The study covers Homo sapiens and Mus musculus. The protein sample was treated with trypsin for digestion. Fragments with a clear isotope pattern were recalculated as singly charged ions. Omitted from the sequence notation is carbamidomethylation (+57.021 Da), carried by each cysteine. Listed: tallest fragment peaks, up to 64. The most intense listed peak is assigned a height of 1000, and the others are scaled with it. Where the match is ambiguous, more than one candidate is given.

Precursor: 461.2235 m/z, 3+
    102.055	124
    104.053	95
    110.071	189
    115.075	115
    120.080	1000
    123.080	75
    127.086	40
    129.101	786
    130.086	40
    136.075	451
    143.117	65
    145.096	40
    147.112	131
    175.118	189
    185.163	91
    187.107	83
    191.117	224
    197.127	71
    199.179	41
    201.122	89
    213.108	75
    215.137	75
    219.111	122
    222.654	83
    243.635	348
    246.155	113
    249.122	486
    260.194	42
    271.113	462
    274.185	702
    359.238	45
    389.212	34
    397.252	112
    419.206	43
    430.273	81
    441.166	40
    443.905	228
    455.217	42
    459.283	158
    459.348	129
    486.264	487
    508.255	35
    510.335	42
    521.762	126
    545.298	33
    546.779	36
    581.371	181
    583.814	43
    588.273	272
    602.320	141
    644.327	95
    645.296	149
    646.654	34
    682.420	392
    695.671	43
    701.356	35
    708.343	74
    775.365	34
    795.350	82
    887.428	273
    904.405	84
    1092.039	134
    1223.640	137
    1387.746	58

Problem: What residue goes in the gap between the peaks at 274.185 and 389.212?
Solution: A difference of 115.027 is observed; it matches aspartate (D), residue mass 115.027.

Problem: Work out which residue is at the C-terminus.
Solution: It is arginine (R).

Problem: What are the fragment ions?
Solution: y1+ +R = 175.118; y2+ +V = 274.185; y3+ +D = 389.212; y4+ +P = 486.264; y4++ = 243.635; y6+ +GT = 644.327; y7+ +M = 775.365; y8+ +E = 904.405; b2+ +FA = 219.111; b7+ = 795.350; a2+ = 191.117; prec-H2O+++ = 455.217; immonium E = 102.055; immonium M = 104.053; immonium F = 120.080

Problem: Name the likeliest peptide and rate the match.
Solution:
  FAMKEMGTPDVR, probability 0.99

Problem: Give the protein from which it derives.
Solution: Large ribosomal subunit protein eL31 (RPL31, P62899, Homo sapiens), residues 52 to 63; number of other genes with the same peptide: 1.

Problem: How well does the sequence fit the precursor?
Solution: Theoretical m/z = 461.2249, thus error = -3.1 ppm.

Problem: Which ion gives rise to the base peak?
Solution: The peak at m/z 120.080 is immonium F: the immonium ion of phenylalanine.